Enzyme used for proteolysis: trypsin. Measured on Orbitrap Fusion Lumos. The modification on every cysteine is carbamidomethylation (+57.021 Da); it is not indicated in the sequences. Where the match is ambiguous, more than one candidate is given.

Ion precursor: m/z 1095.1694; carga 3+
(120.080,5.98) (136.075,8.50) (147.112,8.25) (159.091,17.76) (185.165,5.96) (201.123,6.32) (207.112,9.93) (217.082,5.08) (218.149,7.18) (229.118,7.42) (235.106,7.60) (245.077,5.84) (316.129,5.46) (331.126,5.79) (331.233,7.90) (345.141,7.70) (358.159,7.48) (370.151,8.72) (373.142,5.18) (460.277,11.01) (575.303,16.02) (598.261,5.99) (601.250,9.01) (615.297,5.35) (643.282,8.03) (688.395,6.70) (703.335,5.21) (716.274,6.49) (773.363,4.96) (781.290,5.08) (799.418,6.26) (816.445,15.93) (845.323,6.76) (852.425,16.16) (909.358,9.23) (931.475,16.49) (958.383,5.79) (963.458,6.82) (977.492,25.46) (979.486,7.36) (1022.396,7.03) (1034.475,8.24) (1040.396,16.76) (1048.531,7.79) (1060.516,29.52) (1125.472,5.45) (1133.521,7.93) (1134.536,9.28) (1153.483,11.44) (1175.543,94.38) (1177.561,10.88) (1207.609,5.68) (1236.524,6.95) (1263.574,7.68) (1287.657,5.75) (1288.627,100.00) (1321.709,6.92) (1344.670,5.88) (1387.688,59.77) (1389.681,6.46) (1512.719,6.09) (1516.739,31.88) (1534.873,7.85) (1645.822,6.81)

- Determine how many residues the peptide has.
  It has 29 residues.

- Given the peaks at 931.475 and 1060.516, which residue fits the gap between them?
  Difference 129.041, in line with glutamate (E) (residue mass 129.043).

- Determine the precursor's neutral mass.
  3282.486 Da, where the mass equals 3 times (m/z − 1.00728).

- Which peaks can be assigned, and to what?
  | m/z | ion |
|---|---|
| 136.075 | imm Y |
| 147.112 | y1+ |
| 159.091 | imm W |
| 201.123 | y2-NH3+ |
| 207.112 | a2+ |
| 217.082 | SE internal |
| 218.149 | y2+ |
| 229.118 | EV internal |
| 235.106 | b2+ |
| 245.077 | DE internal |
| 316.129 | WE internal |
| 331.126 | QSD internal |
| 331.233 | y3+ |
| 345.141 | SEQ internal |
| 358.159 | IDE internal |
| 460.277 | y4+ |
| 575.303 | y5+ |
| 688.395 | y6+ |
| 781.290 | b7+ |
| 799.418 | y7-NH3+ |
| 816.445 | y7+ |
| 909.358 | b8+ |
| 931.475 | y8+ |
| 1022.396 | b9-H2O+ |
| 1040.396 | b9+ |
| 1060.516 | y9+ |
| 1153.483 | b10+ |
| 1175.543 | y10+ |
| 1236.524 | b11-H2O+ |
| 1288.627 | y11+ |
| 1387.688 | y12+ |
| 1516.739 | y13+ |

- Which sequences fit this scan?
  AYSEQSDQMLTVGNGWEVIDEDQLDELAK - 99%

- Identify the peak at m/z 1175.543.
  Identity of m/z 1175.543: y10+ - the last 10 residues (DEDQLDELAK), charge 1+.

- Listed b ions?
  b2, b7, b8, b9 and b10.

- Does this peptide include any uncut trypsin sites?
  The peptide contains none.

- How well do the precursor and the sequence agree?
  The computed m/z is 1095.1698; the error is therefore -0.3 ppm.